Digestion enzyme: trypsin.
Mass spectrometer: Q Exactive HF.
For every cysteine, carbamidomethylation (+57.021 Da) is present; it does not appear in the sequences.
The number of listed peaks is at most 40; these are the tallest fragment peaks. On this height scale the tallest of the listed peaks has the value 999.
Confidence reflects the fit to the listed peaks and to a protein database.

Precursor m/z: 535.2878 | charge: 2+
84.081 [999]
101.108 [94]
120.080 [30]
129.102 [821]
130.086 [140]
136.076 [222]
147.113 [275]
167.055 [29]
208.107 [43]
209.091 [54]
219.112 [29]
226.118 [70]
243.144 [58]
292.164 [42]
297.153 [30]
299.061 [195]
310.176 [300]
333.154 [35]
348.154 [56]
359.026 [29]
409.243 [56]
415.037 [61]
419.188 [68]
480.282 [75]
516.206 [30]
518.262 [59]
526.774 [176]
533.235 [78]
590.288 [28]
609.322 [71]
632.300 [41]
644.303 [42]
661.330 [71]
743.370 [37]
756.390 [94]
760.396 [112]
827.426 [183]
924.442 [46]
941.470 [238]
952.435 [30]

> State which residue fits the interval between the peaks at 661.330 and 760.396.
Observed 99.066, residue mass 99.068, matched to valine (V).

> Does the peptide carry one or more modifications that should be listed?
No, there is none to report.

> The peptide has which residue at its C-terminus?
The residue is lysine (K).

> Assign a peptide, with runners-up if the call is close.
{"KNAFEAVYK": "99%"}

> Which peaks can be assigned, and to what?
y1: 147.113
y2: 310.176
y3: 409.243
y4: 480.282
y5: 609.322
y6: 756.390
y7: 827.426
y8: 941.470
b2: 243.144
b5: 590.288
b6: 661.330
b7: 760.396
y1-18: 129.102
y1-17: 130.086
y2-18: 292.164
y8-17: 924.442
b2-17: 226.118
b3-17: 297.153
b6-17: 644.303
b7-17: 743.370
a1: 101.108
precursor-17^2: 526.774
internal AF: 219.112
internal NAF: 333.154
internal AFE: 348.154
internal AFEA: 419.188
Imm-K-17: 84.081
Imm-F: 120.080
Imm-Y: 136.076

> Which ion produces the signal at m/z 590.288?
Assignment for m/z 590.288: b5, i.e. the first 5 residues (KNAFE), charge 1+.

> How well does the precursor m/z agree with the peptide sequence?
Calculated m/z: 535.2875; error: +0.6 ppm.

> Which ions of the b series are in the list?
b2, b5, b6 and b7.

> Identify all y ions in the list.
y1, y2, y3, y4, y5, y6, y7 and y8.